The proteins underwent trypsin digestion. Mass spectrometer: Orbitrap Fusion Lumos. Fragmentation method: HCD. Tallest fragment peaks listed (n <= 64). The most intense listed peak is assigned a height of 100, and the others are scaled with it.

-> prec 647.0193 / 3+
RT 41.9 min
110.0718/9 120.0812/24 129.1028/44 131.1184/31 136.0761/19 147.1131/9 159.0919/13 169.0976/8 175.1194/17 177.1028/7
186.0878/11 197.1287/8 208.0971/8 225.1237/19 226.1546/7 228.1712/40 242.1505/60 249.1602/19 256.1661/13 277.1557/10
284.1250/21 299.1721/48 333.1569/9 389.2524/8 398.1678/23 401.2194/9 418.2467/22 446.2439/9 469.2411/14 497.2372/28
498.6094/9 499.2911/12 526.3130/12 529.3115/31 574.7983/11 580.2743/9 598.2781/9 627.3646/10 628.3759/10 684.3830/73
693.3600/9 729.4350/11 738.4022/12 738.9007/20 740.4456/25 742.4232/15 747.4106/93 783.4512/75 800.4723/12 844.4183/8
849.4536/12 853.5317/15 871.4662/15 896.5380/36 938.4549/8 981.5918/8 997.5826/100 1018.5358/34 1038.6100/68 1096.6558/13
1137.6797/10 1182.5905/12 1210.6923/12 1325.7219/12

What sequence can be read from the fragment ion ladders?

Converting the precursor at m/z 647.0193 (3+) to neutral mass gives 1938.036 Da.

Take water plus a proton (19.018) as the start and read the y series from the C-terminus:
y1 175.1194: +156.1016 = R
y3 389.2524: +214.1330 = a mass that would fit L/I + T
y4 526.3130: +137.0606 = H
y5 627.3646: +101.0516 = T
y6 684.3830: +57.0184 = G
y7 783.4512: +99.0682 = V
y8 896.5380: +113.0868 = L/I
y9 997.5826: +101.0446 = T
y10 1096.6558: +99.0732 = V
y11 1210.6923: +114.0365 = N
y12 1325.7219: +115.0296 = D
Delta mass, final y ion to intact peptide (MH+): 613.32 = unidentified residues

Starting from a proton (1.007), the b series reads from the N-terminus:
b2 242.1505: +241.1432 = a mass that would fit L/I + Q
b3 299.1721: +57.0216 = G
b4 446.2439: +147.0718 = F

Across the two ladders, b 446.2439 to the complement of y 1325.7219: 168.08 = a mass that would fit A + P

So far the sequence reads [gap 241.1432]GF[gap 168.08]DNVTLVGTH[gap 214.1330]R, with masses in place of the unread parts. L is written for L/I.

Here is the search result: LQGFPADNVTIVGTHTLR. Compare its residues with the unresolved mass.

- LQ: calculated 241.143, observed 241.1432
- PA: calculated 168.090, observed 168.08
- TL: calculated 214.132, observed 214.1330
Whole peptide: calculated 1938.032 Da, measured 1938.036.

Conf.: secure
Annotation:
ion	m/z
imm. H	110.0718
imm. F	120.0812
int. PA	169.0976
y1	175.1194
int. QG	186.0878
b2-NH3	225.1237
b2	242.1505
int. PAD	284.1250
b3	299.1721
int. QGF	333.1569
y3	389.2524
int. PADN	398.1678
a4	418.2467
b4	446.2439
int. PADNV	497.2372
y9++	499.2911
y4	526.3130
y5	627.3646
y6	684.3830
y14-H2O++	738.4022
y14-NH3++	738.9007
y14++	747.4106
y7	783.4512
y16++	849.4536
y8	896.5380
y9	997.5826
y10	1096.6558
y11	1210.6923
y12	1325.7219